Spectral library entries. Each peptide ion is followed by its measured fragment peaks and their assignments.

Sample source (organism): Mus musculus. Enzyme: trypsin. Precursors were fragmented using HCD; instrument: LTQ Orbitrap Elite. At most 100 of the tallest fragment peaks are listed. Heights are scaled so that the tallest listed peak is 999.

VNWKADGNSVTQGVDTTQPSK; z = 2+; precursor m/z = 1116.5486
129.0538	35	?
129.1022	170	y1-H2O
130.0864	34	y1-NH3
131.0704	55	?
133.0859	57	?
147.1126	98	y1
149.0805	48	?
157.0966	27	internal GV
159.0915	295	imm W
160.0425	89	?
166.9987	43	?
170.0592	27	?
176.0196	94	?
178.0530	359	?
185.0921	44	internal PS
194.0303	54	?
197.0916	26	b2-NH3
203.0190	31	?
205.1062	27	?
210.0249	168	?
212.0403	131	?
214.1183	262	b2
216.1346	45	y2-H2O
230.1134	32	internal TQ
234.1442	142	y2
260.0402	71	?
273.1336	33	internal NW-CO
276.0175	353	?
278.0114	37	?
294.0283	139	?
298.1545	167	?
301.1270	51	internal NW
313.1499	24	internal QPS
313.1863	89	y3-H2O
315.1826	204	internal WK
331.1969	999	y3
355.1757	36	?
383.1701	29	b3-NH3
386.2093	31	?
400.1967	180	b3
401.0650	25	?
412.1965	33	?
415.2542	43	?
429.2229	27	internal NWK
441.2456	79	y4-H2O
442.2284	157	y4-NH3
459.2552	72	y4
501.2412	58	internal WKAD
511.2640	28	b4-NH3
528.2993	41	b4
560.3028	82	y5
581.3224	45	b5-H2O
582.3079	37	b5-NH3
599.3292	162	b5
661.3500	221	y6
672.3146	49	?
714.3537	182	b6
771.3737	26	b7
776.3766	191	y7
811.4022	49	?
813.3723	28	?
842.5076	870	?
856.5231	69	?
858.3971	55	?
868.4044	28	b8-NH3
875.4500	35	y8
885.4230	43	b8
908.4391	26	y18-NH3²⁺
916.9530	101	y18²⁺
932.4661	214	y9
972.4551	53	b9
1001.4785	30	y19-NH3²⁺
1009.9941	102	y19²⁺
1043.5005	76	b20²⁺
1054.5096	40	?
1060.5205	63	y10
1067.0068	29	y20²⁺
1071.5137	61	b10
1099.0247	34	?
1107.5371	73	prec-H2O²⁺
1108.0352	159	prec-NH3²⁺
1144.5532	25	y11-NH3
1161.5719	248	y11
1172.5615	34	b11
1260.6406	68	y12
1300.6266	39	b12
1347.6714	103	y13
1456.7211	40	b14
1461.7274	40	y14
1518.7374	165	y15
1571.7319	56	b15
1572.7549	37	?
1633.7662	144	y16
1634.7472	81	?
1687.7759	31	y17-NH3
1704.8010	190	y17
1706.7883	34	?
1832.8905	27	y18
1884.8940	34	?
1901.8992	69	b18
Confidence in the match: confident